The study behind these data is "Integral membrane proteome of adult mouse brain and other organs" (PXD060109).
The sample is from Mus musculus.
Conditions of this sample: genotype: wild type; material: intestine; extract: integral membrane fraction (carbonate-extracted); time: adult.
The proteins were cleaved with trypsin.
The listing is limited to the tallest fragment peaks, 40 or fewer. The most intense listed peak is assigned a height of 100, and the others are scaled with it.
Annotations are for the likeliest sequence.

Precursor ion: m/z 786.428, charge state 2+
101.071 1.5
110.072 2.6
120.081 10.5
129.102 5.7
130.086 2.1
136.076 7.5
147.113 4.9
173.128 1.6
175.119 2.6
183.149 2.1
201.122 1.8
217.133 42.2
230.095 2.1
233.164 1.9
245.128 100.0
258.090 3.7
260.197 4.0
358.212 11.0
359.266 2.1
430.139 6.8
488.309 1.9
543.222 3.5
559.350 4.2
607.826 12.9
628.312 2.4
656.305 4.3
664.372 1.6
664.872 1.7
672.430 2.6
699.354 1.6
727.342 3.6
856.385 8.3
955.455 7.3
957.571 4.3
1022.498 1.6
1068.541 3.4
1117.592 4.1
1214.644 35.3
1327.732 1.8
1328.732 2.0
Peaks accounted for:
| m/z | ion |
|---|---|
| 245.128 | b(2) |
| 217.133 | a(2) |
| 1214.644 | y(11) |
| 607.826 | y(11)(2+) |
| 358.212 | b(3) |
| 120.081 | F immonium |
| 430.139 | internal PC[Carbamidomethyl]GD |
| 129.102 | y(1)-18 |
| 147.113 | y(1) |
| 957.571 | y(9) |
| 656.305 | internal PC[Carbamidomethyl]GDLL |
| 559.350 | y(5) |
| 1117.592 | y(10) |
| 260.197 | y(2) |
| 258.090 | internal PC[Carbamidomethyl] |
| 543.222 | internal PC[Carbamidomethyl]GDL |
| 672.430 | y(6) |
| 130.086 | y(1)-17 |
| 359.266 | y(3) |
| 230.095 | internal PC[Carbamidomethyl]-28 |
| 1328.732 | y(12) iso1 |
| 488.309 | y(4) |
| 1327.732 | y(12) |
| 664.872 | y(12)(2+) iso1 |
| 664.372 | y(12)(2+) |
Best hit: PFIPC[Carbamidomethyl]GDLLAEVLK (0.99)
Bond coverage: 10 of 13 | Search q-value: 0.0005 | Source protein: UDP-glucuronosyltransferase (Ugt2b34, Q8K154) | Measured neutral mass: 1570.841 Da | Termini: one end was not made by the enzyme